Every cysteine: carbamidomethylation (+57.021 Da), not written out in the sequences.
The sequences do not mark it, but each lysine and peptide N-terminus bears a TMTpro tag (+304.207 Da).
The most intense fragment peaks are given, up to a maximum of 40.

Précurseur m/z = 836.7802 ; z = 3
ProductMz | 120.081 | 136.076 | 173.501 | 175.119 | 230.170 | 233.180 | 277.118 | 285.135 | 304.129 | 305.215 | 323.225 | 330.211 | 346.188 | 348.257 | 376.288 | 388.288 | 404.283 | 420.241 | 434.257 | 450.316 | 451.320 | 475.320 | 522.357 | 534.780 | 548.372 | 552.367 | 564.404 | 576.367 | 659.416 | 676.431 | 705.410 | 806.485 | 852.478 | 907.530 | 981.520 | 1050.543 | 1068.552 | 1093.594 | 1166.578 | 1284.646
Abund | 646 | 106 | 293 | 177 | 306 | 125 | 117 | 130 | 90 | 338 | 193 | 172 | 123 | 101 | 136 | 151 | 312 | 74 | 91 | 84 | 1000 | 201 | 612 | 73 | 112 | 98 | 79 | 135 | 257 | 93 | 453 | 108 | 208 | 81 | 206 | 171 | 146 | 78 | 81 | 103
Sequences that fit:
* VATEFESFSLDATFHAK (0.99)
Chemical formula: C103[13C]14H176N22[15N]4O34
Monoisotopic mass: 2507.3193 Da
Error: -0.2 ppm
Bond coverage: 13 of 16
Taxon: Rattus norvegicus
Observed mass: 2507.319 Da
Order not fixed by the main ion series: F8-L10, D11-A12
Peak assignments: y1+ (451.32) | y2+ (522.36) | y3+ (659.42) | y3++ (330.21) | y4+ (806.49) | y5+ (907.53) | y7+ (1093.59) | b1+ (404.28) | b2+ (475.32) | b3+ (576.37) | b4+ (705.41) | b5+ (852.48) | b6+ (981.52) | b7+ (1068.55) | b7-H2O+ (1050.54) | b9-H2O+ (1284.65) | a1+ (376.29) | a3+ (548.37) | int. EF (277.12) | int. FH (285.14) | immonium F (120.08) | intact tag (305.22)

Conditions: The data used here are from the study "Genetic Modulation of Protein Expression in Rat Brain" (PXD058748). The sample was obtained from Rattus norvegicus. Experimental condition: material: whole brain. Proteins were subjected to digestion with trypsin. The spectra come from Orbitrap Fusion, and fragmentation was by HCD.